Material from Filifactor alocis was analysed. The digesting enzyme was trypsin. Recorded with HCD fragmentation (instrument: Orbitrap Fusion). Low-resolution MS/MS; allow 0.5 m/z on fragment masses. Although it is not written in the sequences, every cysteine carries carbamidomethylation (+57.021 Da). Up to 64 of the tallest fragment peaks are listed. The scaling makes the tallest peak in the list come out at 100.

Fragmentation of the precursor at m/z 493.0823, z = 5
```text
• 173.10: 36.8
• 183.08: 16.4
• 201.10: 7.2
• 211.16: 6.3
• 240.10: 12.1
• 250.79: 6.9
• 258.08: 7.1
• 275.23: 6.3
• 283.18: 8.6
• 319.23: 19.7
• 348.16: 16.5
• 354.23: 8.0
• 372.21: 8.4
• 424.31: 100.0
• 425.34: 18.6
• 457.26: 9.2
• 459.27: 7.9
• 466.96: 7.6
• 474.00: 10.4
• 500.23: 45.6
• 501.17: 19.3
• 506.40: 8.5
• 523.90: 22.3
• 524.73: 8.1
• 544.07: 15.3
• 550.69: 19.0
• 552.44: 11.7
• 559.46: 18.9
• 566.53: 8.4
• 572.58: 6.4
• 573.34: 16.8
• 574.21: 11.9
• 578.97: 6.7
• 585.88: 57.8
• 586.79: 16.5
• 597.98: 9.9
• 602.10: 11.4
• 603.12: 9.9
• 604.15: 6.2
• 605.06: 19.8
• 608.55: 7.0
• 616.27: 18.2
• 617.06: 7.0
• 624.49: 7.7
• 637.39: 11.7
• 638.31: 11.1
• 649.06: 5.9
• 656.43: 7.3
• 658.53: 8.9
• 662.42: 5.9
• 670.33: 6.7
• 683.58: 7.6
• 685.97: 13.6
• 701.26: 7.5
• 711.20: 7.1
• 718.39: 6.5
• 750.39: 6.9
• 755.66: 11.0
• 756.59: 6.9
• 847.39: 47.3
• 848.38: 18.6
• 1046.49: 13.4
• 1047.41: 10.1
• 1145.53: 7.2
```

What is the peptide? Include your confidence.
* AKEFKLEEAVLGVTVPLHPGAQK (prob. 99%)

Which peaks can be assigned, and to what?
b2-NH3 183.08, y5^2+ 250.79, y2-NH3 258.08, y2 275.23, y6^2+ 319.23, b4-NH3 459.27, y9^2+ 474.00, y5 500.23, y5 isotope 501.17, b9^2+ 523.90, b10^2+ 573.34, y6 637.39, b12^2+ 658.53, y7 750.39, y8 847.39, y8 isotope 848.38, b9 1046.49, b10 1145.53

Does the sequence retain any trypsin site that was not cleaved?
2 in total, after K2 and K5.